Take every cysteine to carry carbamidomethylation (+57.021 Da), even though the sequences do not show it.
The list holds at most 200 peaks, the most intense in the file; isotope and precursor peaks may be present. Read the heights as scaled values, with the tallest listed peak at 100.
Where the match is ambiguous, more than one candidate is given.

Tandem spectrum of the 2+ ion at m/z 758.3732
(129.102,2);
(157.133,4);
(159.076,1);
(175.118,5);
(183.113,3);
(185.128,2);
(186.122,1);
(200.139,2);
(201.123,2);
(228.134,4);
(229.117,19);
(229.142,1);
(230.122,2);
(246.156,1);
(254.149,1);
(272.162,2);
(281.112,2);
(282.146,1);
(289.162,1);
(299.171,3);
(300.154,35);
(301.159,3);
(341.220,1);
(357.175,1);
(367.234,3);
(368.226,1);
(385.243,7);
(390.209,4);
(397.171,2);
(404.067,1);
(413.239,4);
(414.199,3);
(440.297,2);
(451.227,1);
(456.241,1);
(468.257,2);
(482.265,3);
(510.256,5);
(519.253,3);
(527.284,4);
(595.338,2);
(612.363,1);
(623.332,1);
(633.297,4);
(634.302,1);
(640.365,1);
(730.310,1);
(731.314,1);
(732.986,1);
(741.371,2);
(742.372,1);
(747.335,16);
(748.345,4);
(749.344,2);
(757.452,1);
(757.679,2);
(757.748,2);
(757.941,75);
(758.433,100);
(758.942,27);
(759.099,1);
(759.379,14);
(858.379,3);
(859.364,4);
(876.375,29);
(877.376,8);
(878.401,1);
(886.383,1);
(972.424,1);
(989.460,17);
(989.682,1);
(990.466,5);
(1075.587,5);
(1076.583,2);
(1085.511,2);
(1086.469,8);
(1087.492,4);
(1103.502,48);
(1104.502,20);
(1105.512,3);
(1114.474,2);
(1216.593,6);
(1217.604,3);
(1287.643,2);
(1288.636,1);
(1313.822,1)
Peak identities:
mz,ion
157.133,internal AI-CO
175.118,y1
185.128,internal AI
200.139,internal IN-CO
201.123,a2
228.134,internal IN
229.117,b2
230.122,b2 isotope
272.162,a3
282.146,b3-H2O
289.162,y2
299.171,internal AIN
300.154,b3
301.159,b3 isotope
341.220,internal INL
357.175,internal NLE
385.243,a4
390.209,y3
413.239,b4
414.199,internal DAIN
510.256,b5-NH3
519.253,y4
527.284,b5
623.332,b6-NH3
633.297,y5
634.302,y5 isotope
640.365,b6
730.310,y6-NH3
731.314,y6-NH3 isotope
747.335,y6
748.345,y6 isotope
749.344,y6 2nd isotope
858.379,y7-H2O
859.364,y7-NH3
876.375,y7
877.376,y7 isotope
972.424,y8-NH3
989.460,y8
990.466,y8 isotope
1085.511,y9-H2O
1086.469,y9-NH3
1103.502,y9
1104.502,y9 isotope
1105.512,y9 2nd isotope
1216.593,y10
1217.604,y10 isotope
1287.643,y11
1288.636,y11 isotope
Sequence: LDAINLENNETNR (confidence 0.99)
PTMs: none; Precursor mass error: -0.4 ppm; Matched intensity: 53%; Cleavages seen: 11 of 12; Source protein: Fructose-bisphosphate aldolase 2 (aldo-2, P46563); Location: 48-60; Organism: Caenorhabditis elegans; Measured neutral mass: 1514.732 Da

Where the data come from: Biological source: Caenorhabditis elegans. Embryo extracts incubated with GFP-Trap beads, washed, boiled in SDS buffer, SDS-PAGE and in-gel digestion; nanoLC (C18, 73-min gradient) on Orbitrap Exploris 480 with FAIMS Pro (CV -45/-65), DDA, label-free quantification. Sample conditions: material: embryos; treatment: heat stress (26 °C); extract: GFP-Trap immunoprecipitation. The sample was digested using trypsin. Precursors were fragmented using HCD; instrument: Orbitrap Exploris 480.